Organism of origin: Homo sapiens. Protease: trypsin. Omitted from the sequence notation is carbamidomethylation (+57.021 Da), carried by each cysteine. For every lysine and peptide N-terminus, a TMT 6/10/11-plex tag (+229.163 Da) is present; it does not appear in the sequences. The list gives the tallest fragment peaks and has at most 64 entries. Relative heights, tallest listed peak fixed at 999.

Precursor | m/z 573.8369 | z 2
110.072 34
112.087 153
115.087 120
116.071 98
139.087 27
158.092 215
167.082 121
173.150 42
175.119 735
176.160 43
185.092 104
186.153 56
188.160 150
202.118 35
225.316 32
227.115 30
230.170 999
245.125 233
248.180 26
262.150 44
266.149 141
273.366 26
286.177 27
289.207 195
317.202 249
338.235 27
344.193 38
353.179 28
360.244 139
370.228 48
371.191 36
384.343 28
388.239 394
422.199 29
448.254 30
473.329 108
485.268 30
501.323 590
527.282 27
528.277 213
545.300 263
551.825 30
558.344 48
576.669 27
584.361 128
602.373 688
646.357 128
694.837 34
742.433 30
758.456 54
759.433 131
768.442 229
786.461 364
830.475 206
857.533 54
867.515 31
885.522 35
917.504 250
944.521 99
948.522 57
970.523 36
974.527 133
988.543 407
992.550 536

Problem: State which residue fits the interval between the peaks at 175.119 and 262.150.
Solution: A residue mass of 87.032, that of serine (S), matches the observed gap of 87.031.

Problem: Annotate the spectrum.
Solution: 175.12 is y1, 262.15 is y2, 448.25 is y4, 545.30 is y5, 646.36 is y6, 759.43 is y7, 830.48 is y8, 317.20 is b1, 388.24 is b2, 501.32 is b3, 602.37 is b4, 786.46 is b6, 885.52 is b7, 158.09 is y1-17, 245.13 is y2-17, 344.19 is y3-17, 528.28 is y5-17, 370.23 is b2-18, 584.36 is b4-18, 768.44 is b6-18, 867.52 is b7-18, 289.21 is a1, 360.24 is a2, 473.33 is a3, 758.46 is a6, 857.53 is a7, 167.08 is internal PS-18, 185.09 is internal PS, 286.18 is internal AIT, 371.19 is internal PSVS, 112.09 is imm. R-17, 230.17 is whole tag

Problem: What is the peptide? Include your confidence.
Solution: SAITPSVSR (very strong, 99%)

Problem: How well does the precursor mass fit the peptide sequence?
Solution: Calculated m/z 573.8376 implies an error of -1.3 ppm.

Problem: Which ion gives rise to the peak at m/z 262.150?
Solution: What appears at m/z 262.150 is y2, namely the last 2 residues (SR), charge 1+.

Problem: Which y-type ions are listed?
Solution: y1, y2, y4, y5, y6, y7 and y8.

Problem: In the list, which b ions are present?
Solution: b1, b2, b3, b4, b6 and b7.